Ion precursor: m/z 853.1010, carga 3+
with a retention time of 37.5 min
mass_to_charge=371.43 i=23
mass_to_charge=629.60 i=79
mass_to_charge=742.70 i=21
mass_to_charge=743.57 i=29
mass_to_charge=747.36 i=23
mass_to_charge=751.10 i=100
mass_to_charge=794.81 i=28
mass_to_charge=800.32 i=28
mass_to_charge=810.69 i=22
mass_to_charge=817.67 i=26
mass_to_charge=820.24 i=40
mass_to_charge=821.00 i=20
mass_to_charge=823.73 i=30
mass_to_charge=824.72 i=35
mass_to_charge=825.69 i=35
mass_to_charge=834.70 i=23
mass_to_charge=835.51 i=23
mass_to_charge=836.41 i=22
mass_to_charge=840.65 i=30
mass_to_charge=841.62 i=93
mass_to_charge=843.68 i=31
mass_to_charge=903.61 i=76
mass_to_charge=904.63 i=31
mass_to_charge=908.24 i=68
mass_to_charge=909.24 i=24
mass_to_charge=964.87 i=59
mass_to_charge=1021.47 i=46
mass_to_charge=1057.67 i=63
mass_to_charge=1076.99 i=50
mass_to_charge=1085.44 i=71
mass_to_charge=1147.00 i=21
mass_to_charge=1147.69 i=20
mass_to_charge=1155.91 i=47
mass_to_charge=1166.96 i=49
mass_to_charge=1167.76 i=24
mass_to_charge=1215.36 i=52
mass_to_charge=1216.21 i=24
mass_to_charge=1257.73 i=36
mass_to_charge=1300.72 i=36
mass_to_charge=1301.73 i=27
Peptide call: KPYQLIAQDNEPEKPVAD[Carbamidomethyl]SETK
Reliability: 0.20
Lower-ranked matches: KPYQLIAQDNEPEKPVADSE[Carbamidomethyl]TK (0.15)
Same sequence; the site is what is uncertain.
Neutral mass: 2556.281 Da
Peaks accounted for for the first candidate: 629.60: y11²⁺, 743.57: b6, 751.10: y13²⁺, 810.69: y21³⁺, 903.61: y8, 904.63: y8+i, 908.24: y16²⁺, 964.87: y17²⁺, 1021.47: y18²⁺, 1057.67: b9, 1085.44: y19²⁺, 1155.91: b20²⁺, 1166.96: y20²⁺, 1215.36: y21²⁺, 1257.73: y11, 1300.72: b11, 1301.73: b11+i

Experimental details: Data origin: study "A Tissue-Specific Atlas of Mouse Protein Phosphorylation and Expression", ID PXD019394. Derived from Mus musculus. Conditions of this sample: run type: fraction series; material: brain; extract: whole proteome, in-gel tryptic digest; fraction: 7. The digest was prepared with trypsin. Instrument: LTQ Orbitrap (fragmentation by CID). Low-resolution MS/MS; allow 0.5 m/z on fragment masses.